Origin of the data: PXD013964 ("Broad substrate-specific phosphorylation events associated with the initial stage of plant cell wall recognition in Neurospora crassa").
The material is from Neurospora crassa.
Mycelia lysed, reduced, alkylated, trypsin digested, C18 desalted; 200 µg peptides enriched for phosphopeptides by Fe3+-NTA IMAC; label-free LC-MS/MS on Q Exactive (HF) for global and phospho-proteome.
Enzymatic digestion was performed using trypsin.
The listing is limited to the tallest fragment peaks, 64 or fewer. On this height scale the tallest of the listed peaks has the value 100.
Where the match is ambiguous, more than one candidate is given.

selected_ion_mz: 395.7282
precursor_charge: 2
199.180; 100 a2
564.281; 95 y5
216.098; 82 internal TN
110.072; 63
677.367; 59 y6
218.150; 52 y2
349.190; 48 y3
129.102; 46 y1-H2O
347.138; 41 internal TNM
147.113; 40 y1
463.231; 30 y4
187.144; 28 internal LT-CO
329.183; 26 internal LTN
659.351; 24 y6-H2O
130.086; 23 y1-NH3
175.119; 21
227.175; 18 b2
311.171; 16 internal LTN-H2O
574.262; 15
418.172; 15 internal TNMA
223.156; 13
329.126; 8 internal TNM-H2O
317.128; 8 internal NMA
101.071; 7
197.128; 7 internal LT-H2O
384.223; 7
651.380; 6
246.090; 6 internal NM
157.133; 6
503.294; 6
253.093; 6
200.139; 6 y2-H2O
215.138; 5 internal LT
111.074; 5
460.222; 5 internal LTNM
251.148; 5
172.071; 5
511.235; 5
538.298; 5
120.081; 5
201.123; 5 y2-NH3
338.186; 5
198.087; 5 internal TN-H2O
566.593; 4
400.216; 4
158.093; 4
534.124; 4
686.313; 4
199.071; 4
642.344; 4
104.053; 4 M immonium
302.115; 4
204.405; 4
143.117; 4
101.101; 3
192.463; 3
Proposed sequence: ILTNMAK - 99%
Chemical formula: C34H63N9O10S | Precursor error: -0.0 ppm | Matched intensity: 78% | Bond coverage: 6 of 6 | Taxon: Neurospora crassa | Observed mass: 789.442 Da | Order not fixed by the main ion series: none